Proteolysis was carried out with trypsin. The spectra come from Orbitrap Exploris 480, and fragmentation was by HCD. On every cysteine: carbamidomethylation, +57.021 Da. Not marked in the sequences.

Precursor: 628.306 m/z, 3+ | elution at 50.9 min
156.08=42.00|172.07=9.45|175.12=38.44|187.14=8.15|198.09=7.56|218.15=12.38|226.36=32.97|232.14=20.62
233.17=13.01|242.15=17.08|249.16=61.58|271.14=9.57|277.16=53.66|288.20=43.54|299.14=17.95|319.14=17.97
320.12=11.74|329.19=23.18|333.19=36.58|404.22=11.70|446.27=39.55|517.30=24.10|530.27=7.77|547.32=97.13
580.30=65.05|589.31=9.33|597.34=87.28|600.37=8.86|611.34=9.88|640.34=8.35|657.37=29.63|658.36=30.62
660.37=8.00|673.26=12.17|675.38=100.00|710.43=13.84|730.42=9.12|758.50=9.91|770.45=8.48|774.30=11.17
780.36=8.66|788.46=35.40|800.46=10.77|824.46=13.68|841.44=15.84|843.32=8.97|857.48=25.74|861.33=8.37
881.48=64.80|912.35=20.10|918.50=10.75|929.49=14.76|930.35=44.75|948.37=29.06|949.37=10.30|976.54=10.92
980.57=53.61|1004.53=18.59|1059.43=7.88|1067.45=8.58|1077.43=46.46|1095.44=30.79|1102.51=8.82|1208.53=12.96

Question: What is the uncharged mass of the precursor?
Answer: The value is 1881.896 Da, the product of (m/z − 1.00728) and 3.

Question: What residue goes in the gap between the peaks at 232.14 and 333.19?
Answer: The spacing comes out at 101.05. That corresponds to threonine (T), residue mass 101.05.

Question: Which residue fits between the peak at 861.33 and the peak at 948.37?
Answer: Difference 87.04, in line with serine (S) (residue mass 87.03).

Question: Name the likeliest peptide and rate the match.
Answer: MSSHTETSSFLQTLTGR
Probability: 0.99

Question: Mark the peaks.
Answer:
175.12  y1
232.14  y2
242.15  internal LQ
329.19  y6-H2O 2+
333.19  y3
446.27  y4
547.32  y5
657.37  y6-H2O
658.36  y6-NH3
673.26  b6
675.38  y6
770.45  y7-H2O
788.46  y7
861.33  b8
918.50  y8-NH3
948.37  b9
1067.45  a10
1077.43  b10-H2O
1095.44  b10
1208.53  b11
Another precursor seems to contribute: IYVGNLPPDIR [z=2] - b2 277.16, y2 288.20, y5 597.34, b6 660.37, y7 824.46, y8 881.48